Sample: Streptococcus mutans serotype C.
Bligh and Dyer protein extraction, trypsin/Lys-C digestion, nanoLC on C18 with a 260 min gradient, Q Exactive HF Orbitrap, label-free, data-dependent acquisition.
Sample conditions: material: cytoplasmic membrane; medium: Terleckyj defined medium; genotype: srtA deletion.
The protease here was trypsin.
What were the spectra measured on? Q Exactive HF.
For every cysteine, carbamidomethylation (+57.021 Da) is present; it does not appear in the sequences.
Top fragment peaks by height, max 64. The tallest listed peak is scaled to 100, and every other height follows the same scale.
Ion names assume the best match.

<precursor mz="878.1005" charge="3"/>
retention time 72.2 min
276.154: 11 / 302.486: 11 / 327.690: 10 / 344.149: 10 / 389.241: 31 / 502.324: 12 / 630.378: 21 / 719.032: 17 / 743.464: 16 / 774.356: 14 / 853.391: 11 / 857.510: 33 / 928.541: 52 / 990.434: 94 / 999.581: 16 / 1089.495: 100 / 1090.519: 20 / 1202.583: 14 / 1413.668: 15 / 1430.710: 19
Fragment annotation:
ion	m/z
y2	276.15
y3	389.24
y4	502.32
y5	630.38
y6	743.46
b7	774.36
y7	857.51
y8	928.54
b9	990.43
y9	999.58
b10	1089.50
b11	1202.58
y13-NH3	1413.67
y13	1430.71
Sequence: KQTTEADTDVIDDSNAANLQILEK
Match confidence: 99%
Modified residues: none
Calculated monoisotopic mass: 2631.2875 Da
Share of listed intensity explained: 85%
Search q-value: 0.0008
Protein match: Glucosyltransferase-I (gtfB, P08987)
Species: Streptococcus mutans
Observed mass: 2631.280 Da
Residues whose order the peaks leave open: K1-D7, T8-D9, D12-N15, E23-K24